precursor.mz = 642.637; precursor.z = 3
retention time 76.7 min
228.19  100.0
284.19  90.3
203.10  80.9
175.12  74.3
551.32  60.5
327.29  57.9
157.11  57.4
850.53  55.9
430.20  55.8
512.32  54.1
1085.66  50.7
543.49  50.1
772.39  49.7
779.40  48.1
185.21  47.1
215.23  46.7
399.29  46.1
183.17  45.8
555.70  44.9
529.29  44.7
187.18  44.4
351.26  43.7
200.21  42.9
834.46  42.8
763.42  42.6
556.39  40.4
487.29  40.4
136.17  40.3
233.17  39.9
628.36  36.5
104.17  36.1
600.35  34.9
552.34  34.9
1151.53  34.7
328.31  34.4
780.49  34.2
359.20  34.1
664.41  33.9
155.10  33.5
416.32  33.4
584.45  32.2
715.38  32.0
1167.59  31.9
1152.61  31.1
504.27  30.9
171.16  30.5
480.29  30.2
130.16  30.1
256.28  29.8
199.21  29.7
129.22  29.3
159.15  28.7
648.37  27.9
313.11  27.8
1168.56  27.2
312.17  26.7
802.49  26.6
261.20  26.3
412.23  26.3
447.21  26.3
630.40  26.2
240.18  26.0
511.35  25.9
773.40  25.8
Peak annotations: 351.26 [y3], 480.29 [y4], 551.32 [y5], 664.41 [y6], 779.40 [y7], 850.53 [y8], 555.70 [y10^2], 1167.59 [y11], 584.45 [y11^2], 203.10 [b2], 359.20 [b4], 430.20 [b5], 529.29 [b6], 628.36 [b7], 129.22 [y1-H2O], 284.19 [b3-H2O], 412.23 [b5-H2O], 511.35 [b6-H2O], 175.12 [a2], 104.17 [imm. M], 136.17 [imm. Y], 1168.56 [y11+i]
Putative peptide: DSVGAVVMGPYADLAEGM(+15.99)K (prob. 99%)
Chemical formula: C82H132N20O29S2 | Theoretical neutral mass: 1924.8911 Da | Backbone bonds with an ion: 13 of 18 | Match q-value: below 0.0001 | Precursor neutral mass: 1924.889 Da

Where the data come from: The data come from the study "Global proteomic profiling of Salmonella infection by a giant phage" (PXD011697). Sample details: organism: Salmonella enterica serovar Typhimurium; material: cells; medium: M9CA medium with glucose. enzyme=trypsin. Source instrument: Orbitrap Fusion Lumos. Expect fragment mass errors of up to 0.5 m/z.